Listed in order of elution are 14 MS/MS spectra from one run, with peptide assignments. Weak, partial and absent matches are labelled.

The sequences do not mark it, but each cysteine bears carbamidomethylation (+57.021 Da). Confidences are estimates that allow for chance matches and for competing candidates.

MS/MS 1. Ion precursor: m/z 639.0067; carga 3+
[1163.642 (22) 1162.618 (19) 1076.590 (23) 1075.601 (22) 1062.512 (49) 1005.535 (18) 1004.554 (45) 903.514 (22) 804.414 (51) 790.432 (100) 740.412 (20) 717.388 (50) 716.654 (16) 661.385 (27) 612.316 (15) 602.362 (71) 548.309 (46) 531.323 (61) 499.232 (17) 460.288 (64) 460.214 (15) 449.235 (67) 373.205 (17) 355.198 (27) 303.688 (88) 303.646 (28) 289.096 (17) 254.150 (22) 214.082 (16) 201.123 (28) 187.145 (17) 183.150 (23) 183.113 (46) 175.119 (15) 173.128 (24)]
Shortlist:
* KIPICAGLGGGSSDAAATLR 0.90
Modifications: only the fixed ones
Elemental formula: C80H139N25O27S
Assignments:
175.119  y1
289.096  int. CAG
460.288  y4
499.232  int. PICAG
531.323  y5
602.362  y6
612.316  int. PICAGL
717.388  y7
740.412  b7
804.414  y8
1062.512  y12
Probably co-isolated: LSATIELVSSQK [z=2] - b2 201.123, b4 373.205, y4 449.235, y6 661.385, y7 790.432, y8 903.514, y10 1075.601

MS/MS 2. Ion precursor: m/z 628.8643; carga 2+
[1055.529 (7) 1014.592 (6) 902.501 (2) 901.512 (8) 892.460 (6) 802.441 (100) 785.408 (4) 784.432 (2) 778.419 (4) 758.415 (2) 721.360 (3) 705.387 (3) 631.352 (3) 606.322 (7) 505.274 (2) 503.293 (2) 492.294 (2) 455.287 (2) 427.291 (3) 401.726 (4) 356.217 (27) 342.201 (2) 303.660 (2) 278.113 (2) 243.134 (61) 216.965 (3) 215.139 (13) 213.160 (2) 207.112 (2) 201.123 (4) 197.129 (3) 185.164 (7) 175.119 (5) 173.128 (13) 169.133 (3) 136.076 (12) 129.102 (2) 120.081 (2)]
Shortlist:
* LELVPVTTQTR 0.99
Modifications: none
Elemental formula: C55H97N15O18
Assignments:
169.133  int. VP-CO
175.119  y1
185.164  int. LV-CO
197.129  int. VP
213.160  int. LV
215.139  a2
243.134  b2
303.660  y5 2+
342.201  int. ELV
356.217  b3
401.726  y7 2+
427.291  a4
455.287  b4
505.274  y4
606.322  y5
705.387  y6
784.432  y7-H2O
785.408  y7-NH3
802.441  y7
901.512  y8
1014.592  y9
Probably co-isolated: SIYNFQQSIR [z=2] - b2 201.123, y4 503.293, y5 631.352, y6 778.419, y7 892.460, y8 1055.529

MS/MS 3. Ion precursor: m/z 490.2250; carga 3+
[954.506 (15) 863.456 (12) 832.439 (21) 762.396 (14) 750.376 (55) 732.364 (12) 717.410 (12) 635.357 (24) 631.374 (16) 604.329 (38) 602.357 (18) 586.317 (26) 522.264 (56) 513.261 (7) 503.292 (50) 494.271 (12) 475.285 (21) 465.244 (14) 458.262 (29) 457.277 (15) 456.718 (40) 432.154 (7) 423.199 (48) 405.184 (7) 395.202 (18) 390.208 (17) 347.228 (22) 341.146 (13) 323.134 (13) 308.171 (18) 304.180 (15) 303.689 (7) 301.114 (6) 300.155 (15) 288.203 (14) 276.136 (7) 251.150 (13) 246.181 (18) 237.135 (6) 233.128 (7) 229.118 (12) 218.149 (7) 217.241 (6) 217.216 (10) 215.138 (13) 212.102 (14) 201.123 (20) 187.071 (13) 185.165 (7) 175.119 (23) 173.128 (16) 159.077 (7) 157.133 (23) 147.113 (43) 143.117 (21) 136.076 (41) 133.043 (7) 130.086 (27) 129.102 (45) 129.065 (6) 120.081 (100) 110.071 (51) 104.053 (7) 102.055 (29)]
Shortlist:
* QGDMFQCVLSQR 0.99
Modifications: only the fixed ones
Elemental formula: C60H97N19O20S2
Assignments:
104.053  immonium M
120.081  immonium F
133.043  immonium C(cam)
175.119  y1
301.114  b3
390.208  y3
432.154  b4
503.292  y4
602.357  y5
762.396  y6

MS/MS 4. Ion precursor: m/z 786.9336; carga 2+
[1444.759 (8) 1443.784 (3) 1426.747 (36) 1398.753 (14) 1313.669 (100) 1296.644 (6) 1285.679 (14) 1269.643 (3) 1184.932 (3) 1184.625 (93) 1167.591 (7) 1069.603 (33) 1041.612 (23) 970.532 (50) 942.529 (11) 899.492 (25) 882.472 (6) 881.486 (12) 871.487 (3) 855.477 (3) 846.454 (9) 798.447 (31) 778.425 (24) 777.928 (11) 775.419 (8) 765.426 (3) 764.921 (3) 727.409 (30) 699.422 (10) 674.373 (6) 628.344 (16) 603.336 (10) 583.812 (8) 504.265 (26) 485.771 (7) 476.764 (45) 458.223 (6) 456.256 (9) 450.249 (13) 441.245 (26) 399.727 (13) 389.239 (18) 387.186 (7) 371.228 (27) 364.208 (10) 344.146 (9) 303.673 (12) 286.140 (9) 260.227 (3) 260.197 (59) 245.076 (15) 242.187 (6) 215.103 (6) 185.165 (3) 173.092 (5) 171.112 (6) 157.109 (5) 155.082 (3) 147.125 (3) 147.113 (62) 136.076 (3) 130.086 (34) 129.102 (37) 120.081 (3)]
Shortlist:
* RGIETAVATAVDELK 0.99
Modifications: none
Elemental formula: C67H117N19O24
Assignments:
129.102  y1-H2O
130.086  y1-NH3
147.113  y1
155.082  int. TA-H2O
171.112  int. GI
173.092  int. TA
215.103  int. VD
242.187  y2-H2O
245.076  int. DE
260.197  y2
286.140  int. AVD
344.146  int. VDE
364.208  b7 2+
371.228  y3-H2O
387.186  int. TAVD
389.239  y3
399.727  b8 2+
441.245  b9-H2O 2+
450.249  b9 2+
456.256  b4
476.764  b10-H2O 2+
485.771  b10 2+
504.265  y4
583.812  b12-H2O 2+
603.336  y5
628.344  b6
674.373  y6
727.409  b7
775.419  y7
777.928  parent-H2O 2+
778.425  parent-NH3 2+
798.447  b8
846.454  y8
881.486  b9-H2O
882.472  b9-NH3
899.492  b9
970.532  b10
1041.612  a11
1069.603  b11
1167.591  b12-NH3
1184.625  b12
1285.679  a13
1296.644  b13-NH3
1313.669  b13
1398.753  y14-H2O
1426.747  b14

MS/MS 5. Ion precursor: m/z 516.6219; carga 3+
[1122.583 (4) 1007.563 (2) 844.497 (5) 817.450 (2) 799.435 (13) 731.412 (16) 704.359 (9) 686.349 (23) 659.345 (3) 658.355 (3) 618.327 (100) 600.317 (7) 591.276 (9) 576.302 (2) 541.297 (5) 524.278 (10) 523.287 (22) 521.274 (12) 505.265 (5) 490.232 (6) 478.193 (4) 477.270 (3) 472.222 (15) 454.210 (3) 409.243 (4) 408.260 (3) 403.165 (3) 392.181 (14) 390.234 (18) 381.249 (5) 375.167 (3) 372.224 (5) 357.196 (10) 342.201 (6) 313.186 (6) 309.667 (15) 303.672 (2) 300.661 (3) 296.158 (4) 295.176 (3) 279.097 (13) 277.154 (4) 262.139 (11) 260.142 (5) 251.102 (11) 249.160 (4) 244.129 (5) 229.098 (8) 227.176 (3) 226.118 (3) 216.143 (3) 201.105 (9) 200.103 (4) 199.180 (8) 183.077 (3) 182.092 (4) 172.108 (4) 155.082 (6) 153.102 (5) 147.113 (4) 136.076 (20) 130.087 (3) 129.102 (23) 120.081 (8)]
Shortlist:
* QALIDYLIPMKDK 0.99
Modifications: none
Elemental formula: C71H118N16O20S
Assignments:
129.102  y1-H2O
130.087  y1-NH3
136.076  immonium Y
147.113  y1
172.108  a2
182.092  b2-H2O
183.077  b2-NH3
199.180  int. LI-CO
200.103  b2
201.105  int. PM-CO
227.176  int. LI
229.098  int. PM
244.129  y2-H2O
249.160  int. YL-CO
251.102  int. DY-CO
260.142  int. MK
262.139  y2
277.154  int. YL
279.097  int. DY
295.176  b3-H2O
296.158  b3-NH3
300.661  y5-H2O 2+
309.667  y5 2+
313.186  b3
342.201  int. LID
357.196  int. PMK
372.224  y3-H2O
375.167  int. MKD
390.234  y3
392.181  int. IDY
408.260  b4-H2O
409.243  b4-NH3
472.222  int. PMKD
505.265  int. LIDY
521.274  y4
523.287  b5-H2O
541.297  b5
600.317  y5-H2O
618.327  y5
686.349  b6-H2O
704.359  b6
731.412  y6
799.435  b7-H2O
817.450  b7
844.497  y7
1007.563  y8
1122.583  y9

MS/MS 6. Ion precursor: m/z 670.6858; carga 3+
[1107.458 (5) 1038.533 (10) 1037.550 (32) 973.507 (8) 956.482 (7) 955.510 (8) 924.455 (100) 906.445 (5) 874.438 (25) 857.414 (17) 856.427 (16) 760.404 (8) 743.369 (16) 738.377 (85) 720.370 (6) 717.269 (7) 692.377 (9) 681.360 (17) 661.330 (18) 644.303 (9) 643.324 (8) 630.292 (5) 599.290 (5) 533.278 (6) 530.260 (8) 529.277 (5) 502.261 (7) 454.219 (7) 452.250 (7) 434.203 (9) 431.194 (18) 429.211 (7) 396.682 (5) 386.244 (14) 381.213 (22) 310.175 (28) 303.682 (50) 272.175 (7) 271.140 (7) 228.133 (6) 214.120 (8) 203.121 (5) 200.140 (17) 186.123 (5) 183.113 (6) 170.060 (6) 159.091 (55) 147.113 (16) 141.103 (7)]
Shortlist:
* QVYGVNVGGVIWGTQAAYK 0.99
Modifications: none
Elemental formula: C93H140N24O26
Assignments:
147.113  y1
159.091  immonium W
186.123  int. VN-CO
200.140  a2
214.120  int. VN
228.133  b2
271.140  int. GVN
310.175  y2
381.213  y3
431.194  b4-NH3
434.203  int. YGVN
452.250  y4
454.219  y8-NH3 2+
529.277  b5-H2O
530.260  b5-NH3
643.324  b6-H2O
644.303  b6-NH3
661.330  b6
681.360  y6
720.370  y7-H2O
738.377  y7
743.369  b7-NH3
760.404  b7
856.427  b9-H2O
857.414  b9-NH3
874.438  b9
906.445  y8-H2O
924.455  y8
955.510  b10-H2O
956.482  b10-NH3
973.507  b10
1037.550  y9

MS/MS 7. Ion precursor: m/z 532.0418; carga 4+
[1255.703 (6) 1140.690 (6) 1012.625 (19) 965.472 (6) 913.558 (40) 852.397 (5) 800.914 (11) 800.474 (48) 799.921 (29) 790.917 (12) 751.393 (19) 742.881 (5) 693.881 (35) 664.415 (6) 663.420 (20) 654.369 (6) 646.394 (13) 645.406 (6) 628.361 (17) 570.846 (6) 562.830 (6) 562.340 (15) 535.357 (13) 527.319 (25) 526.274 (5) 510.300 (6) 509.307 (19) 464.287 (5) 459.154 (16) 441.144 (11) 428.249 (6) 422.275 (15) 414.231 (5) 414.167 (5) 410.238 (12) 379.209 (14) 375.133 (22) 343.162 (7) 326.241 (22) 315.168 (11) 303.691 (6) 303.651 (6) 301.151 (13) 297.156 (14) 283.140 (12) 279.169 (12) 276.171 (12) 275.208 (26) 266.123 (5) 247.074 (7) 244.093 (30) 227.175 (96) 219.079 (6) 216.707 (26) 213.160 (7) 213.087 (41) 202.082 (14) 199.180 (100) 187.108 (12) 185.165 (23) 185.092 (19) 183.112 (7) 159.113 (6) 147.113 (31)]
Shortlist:
* ILVSNPDMDQVLHQLFKK 0.99
Modifications: none
Elemental formula: C96H157N25O27S
Assignments:
147.113  y1
159.113  int. VS-CO
185.092  int. PD-CO
185.165  int. LV-CO
187.108  int. VS
199.180  a2
202.082  int. SN
213.087  int. PD
213.160  int. LV
219.079  int. DM-CO
227.175  b2
244.093  int. DQ
247.074  int. DM
266.123  int. HQ
275.208  y2
276.171  int. FK
283.140  int. VSN-H2O
301.151  int. VSN
326.241  b3
343.162  int. DQV
375.133  int. MDQ
379.209  int. LHQ
414.231  int. LVSN
422.275  y3
459.154  int. PDMD
509.307  b5-H2O
510.300  b5-NH3
526.274  int. HQLF
527.319  b5
535.357  y4
562.340  y9-NH3 2+
570.846  y9 2+
628.361  y10 2+
646.394  y5-NH3
663.420  y5
693.881  y11 2+
742.881  y12-NH3 2+
751.393  y12 2+
790.917  y13-H2O 2+
799.921  y13 2+
800.474  y6
913.558  y7
1012.625  y8
1140.690  y9
1255.703  y10

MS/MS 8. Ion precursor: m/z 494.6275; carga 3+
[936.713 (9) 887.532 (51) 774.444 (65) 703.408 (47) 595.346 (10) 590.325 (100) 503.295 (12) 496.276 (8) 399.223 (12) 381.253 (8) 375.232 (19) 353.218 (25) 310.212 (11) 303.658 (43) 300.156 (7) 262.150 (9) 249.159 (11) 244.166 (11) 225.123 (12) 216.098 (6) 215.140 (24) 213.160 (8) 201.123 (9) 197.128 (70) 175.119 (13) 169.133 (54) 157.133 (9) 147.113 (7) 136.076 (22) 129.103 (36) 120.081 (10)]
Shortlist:
* ELGVPVIALSQLSR 0.99
Modifications: none
Elemental formula: C66H116N18O20
Assignments:
169.133  int. VP-CO
175.119  y1
197.128  int. VP
201.123  int. LS
213.160  int. VI
215.140  a2
216.098  int. SQ
225.123  b2-H2O
262.150  y2
300.156  b3
310.212  int. PVI
353.218  int. GVPV
375.232  y3
399.223  b4
496.276  b5
503.295  y4
590.325  y5
595.346  b6
703.408  y6
774.444  y7
887.532  y8

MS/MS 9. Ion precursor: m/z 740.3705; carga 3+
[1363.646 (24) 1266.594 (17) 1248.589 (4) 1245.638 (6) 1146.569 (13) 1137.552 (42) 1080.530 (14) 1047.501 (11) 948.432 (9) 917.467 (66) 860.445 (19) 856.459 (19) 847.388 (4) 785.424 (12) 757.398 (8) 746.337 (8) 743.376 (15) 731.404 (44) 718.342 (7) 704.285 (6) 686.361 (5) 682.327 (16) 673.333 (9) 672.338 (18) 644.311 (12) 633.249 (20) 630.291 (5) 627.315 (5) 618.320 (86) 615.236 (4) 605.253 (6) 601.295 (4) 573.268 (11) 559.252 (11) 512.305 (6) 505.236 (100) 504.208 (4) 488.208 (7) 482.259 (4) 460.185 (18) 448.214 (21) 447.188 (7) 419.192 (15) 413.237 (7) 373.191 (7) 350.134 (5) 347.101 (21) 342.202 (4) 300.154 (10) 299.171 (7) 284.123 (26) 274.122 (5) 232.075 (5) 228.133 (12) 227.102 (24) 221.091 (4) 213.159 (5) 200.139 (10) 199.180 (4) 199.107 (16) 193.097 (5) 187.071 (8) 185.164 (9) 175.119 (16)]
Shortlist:
* VLCADLLAPEGYGEIIGGSER 0.99
Modifications: only the fixed ones
Elemental formula: C96H155N25O33S
Assignments:
175.119  y1
185.164  a2
187.071  int. AD
193.097  int. GY-CO
199.107  int. PE-CO
213.159  b2
221.091  int. GY
227.102  int. PE
228.133  int. IGG
232.075  int. CA
274.122  int. LC
284.123  int. PEG
300.154  int. ADL
342.202  int. DLL
347.101  int. CAD
350.134  int. EGY
373.191  b3
413.237  int. ADLL
447.188  int. PEGY
448.214  y4
460.185  int. LCAD
488.208  y5-NH3
504.208  int. PEGYG
505.236  y5
559.252  b5
601.295  y6-NH3
618.320  y6
633.249  int. PEGYGE
672.338  b6
682.327  y13 2+
731.404  y7
785.424  b7
856.459  b8
860.445  y8
917.467  y9
1080.530  y10
1137.552  y11
1248.589  y12-H2O
1266.594  y12
1363.646  y13

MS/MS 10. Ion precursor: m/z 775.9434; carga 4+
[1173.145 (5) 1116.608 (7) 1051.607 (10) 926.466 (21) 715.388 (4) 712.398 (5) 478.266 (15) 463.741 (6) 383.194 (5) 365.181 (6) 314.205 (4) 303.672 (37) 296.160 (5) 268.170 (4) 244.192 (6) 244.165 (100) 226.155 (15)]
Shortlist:
* QALSLLMATIKRPELLLLDEHTAALDPK 0.60
Assignments:
226.155  y2-H2O
244.165  y2
296.160  b3-NH3
314.205  int. LSL
383.194  b4-NH3
715.388  y7
1051.607  b19-H2O 2+

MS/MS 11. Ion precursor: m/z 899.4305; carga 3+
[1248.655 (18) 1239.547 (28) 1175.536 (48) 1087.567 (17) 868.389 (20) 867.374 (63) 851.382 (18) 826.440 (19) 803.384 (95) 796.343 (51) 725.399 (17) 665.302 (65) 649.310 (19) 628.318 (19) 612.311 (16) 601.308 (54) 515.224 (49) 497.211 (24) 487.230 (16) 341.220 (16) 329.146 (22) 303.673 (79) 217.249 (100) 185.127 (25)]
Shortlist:
* EAGAWPVQFGTITVSDGIAMGTQGM[+15.9949]R 0.50
* EAGAWPVQFGTITVSDGIAM[+15.9949]GTQGMR 0.10
Assignments under the best match:
329.146  b4
487.230  a5
497.211  b5-H2O
515.224  b5
601.308  y6-CH4SO
665.302  y6
796.343  y7
803.384  y8-CH4SO
867.374  y8
1239.547  y12

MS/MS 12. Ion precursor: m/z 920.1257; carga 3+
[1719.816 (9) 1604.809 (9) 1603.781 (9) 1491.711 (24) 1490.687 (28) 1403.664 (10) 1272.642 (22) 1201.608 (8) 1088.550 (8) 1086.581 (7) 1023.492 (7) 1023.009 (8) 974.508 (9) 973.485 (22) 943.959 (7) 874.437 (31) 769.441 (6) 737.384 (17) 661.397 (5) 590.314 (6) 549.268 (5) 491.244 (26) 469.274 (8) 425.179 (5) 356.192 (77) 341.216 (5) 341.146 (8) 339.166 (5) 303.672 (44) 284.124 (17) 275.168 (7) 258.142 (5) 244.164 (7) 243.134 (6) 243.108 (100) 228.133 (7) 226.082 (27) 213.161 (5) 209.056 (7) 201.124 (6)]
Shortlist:
* NQLLNMTGPADLSMADIVHFVSEQK 0.99
Modifications: none
Elemental formula: C119H192N32O39S2
Assignments:
201.124  int. LS
213.161  int. IV
226.082  b2-NH3
228.133  int. LN
243.108  b2
258.142  y2-NH3
275.168  y2
284.124  int. PAD
339.166  b3-NH3
341.146  int. GPAD
341.216  int. LLN
356.192  b3
469.274  b4
491.244  y4
590.314  y5
737.384  y6
874.437  y7
943.959  y17 2+
1023.009  y19 2+
1023.492  b10-NH3
1086.581  y9
1201.608  y10
1272.642  y11
1403.664  y12
1603.781  y14

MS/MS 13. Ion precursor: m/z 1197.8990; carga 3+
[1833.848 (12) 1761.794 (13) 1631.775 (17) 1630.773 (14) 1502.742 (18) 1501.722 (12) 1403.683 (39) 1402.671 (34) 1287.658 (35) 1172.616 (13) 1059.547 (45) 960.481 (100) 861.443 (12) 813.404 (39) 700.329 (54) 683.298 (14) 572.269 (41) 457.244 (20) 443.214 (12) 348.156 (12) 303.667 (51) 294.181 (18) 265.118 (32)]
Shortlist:
* TYTAEDFAAYKAEQGLAMEVDDLVFIQDYFK 0.90
Modifications: none
Elemental formula: C165H239N35O53S
Assignments:
265.118  b2
294.181  y2
348.156  b3-H2O
443.214  int. VDDL
457.244  y3
572.269  y4
683.298  y5-NH3
700.329  y5
813.404  y6
960.481  y7
1059.547  y8
1287.658  y10
1402.671  y11
1403.683  y11 iso1
1501.722  b27-H2O 2+

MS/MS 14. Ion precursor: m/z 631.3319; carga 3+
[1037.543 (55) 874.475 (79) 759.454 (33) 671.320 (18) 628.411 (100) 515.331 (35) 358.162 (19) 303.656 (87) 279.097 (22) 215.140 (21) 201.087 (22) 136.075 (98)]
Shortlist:
* ELAELDLAYDMLNLLR 0.90
Modifications: none
Elemental formula: C84H138N20O27S
Assignments:
136.075  immonium Y
201.087  int. AE
215.140  a2
279.097  int. YD
358.162  int. ELD
515.331  y4
628.411  y5
671.320  b6
759.454  y6
874.475  y7
1037.543  y8

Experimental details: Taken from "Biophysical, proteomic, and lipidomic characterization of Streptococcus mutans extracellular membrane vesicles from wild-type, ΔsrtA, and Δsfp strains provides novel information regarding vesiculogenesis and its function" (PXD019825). Derived from Streptococcus mutans serotype C. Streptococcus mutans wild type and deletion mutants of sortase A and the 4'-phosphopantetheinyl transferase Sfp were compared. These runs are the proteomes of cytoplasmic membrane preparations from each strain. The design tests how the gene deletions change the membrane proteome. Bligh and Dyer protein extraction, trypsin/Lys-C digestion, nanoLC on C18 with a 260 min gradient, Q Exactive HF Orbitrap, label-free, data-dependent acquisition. Recorded for this sample: material: cytoplasmic membrane; medium: Terleckyj defined medium; genotype: wild type. Proteolysis: trypsin. Data were collected on Q Exactive HF.